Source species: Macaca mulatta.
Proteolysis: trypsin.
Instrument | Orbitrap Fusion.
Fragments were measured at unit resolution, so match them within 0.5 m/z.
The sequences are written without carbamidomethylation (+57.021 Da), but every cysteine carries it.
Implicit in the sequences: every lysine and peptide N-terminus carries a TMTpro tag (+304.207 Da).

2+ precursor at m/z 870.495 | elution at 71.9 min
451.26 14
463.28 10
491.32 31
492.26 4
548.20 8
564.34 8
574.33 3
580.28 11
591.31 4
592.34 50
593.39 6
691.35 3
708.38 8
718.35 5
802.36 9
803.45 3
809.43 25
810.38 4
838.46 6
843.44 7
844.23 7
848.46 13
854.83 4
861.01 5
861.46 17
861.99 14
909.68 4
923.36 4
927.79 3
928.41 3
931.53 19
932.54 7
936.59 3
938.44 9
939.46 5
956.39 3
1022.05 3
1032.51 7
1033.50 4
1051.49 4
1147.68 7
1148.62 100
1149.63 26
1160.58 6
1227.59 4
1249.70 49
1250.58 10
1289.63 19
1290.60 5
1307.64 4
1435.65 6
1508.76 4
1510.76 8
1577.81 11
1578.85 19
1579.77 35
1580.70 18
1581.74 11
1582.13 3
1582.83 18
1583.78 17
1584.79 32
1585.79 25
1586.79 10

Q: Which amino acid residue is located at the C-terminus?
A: Lysine, i.e. K.

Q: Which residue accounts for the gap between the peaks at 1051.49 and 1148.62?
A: The step is 97.13; proline (P) has residue mass 97.05 and matches it.

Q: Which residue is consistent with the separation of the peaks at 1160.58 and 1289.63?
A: They sit 129.05 apart, and that matches glutamate (E) (residue mass 129.04).

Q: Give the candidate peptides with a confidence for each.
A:
1. WTPLETQEK	99%

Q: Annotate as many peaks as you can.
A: 451.26: y1 | 463.28: a1 | 491.32: b1 | 492.26: b1 isotope | 564.34: a2 | 574.33: b2-H2O | 580.28: y2 | 592.34: b2 | 593.39: b2 isotope | 691.35: y3-NH3 | 708.38: y3 | 802.36: b4 | 803.45: b4 isotope | 809.43: y4 | 810.38: y4 isotope | 861.46: p-H2O++ | 931.53: b5 | 932.54: b5 isotope | 938.44: y5 | 939.46: y5 isotope | 1032.51: b6 | 1051.49: y6 | 1148.62: y7 | 1149.63: y7 isotope | 1160.58: b7 | 1249.70: y8 | 1250.58: y8 isotope | 1289.63: b8 | 1290.60: b8 isotope

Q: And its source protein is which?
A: Polypeptide N-acetylgalactosaminyltransferase (GALNT6, F7FDF4), residues 125 to 133 (not unique: other genes encoding it, 1).

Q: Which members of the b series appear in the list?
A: b1, b2, b4, b5, b6, b7 and b8.

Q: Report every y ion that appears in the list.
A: y1, y2, y3, y4, y5, y6, y7 and y8.

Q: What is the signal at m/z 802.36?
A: That peak, m/z 802.36, is b4: the first 4 residues (WTPL), charge 1+.